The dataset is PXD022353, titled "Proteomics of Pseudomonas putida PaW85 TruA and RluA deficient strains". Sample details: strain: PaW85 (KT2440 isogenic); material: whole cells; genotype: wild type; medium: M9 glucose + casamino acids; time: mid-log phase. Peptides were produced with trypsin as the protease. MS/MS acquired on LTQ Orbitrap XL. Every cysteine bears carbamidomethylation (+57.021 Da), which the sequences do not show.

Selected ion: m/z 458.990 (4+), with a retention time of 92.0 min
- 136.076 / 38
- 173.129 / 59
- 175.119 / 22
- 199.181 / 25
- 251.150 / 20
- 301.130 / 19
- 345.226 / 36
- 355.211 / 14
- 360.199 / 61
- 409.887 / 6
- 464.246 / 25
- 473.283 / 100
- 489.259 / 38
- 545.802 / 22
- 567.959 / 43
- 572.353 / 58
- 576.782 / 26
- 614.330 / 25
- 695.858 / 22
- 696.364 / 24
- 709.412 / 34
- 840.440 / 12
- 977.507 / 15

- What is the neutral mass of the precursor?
  1831.931 Da. Working: subtract the proton mass 1.00728 from the m/z, then multiply by 4.

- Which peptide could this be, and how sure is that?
  GGQTVYHIHMHVLGQR - near certain, 99%

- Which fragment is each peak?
  y1 at 175.12; y3 at 360.20; y4 at 473.28; y5 at 572.35; y6 at 709.41; y6++ at 355.21; y7 at 840.44; y8 at 977.51; y8++ at 489.26; y9++ at 545.80; y10++ at 614.33; y10+++ at 409.89; y11++ at 695.86; y11+++ at 464.25; int HI at 251.15; int YH at 301.13; imm. Y at 136.08; y11++ isotope at 696.36

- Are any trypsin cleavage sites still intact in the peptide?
  Missed cleavages: none.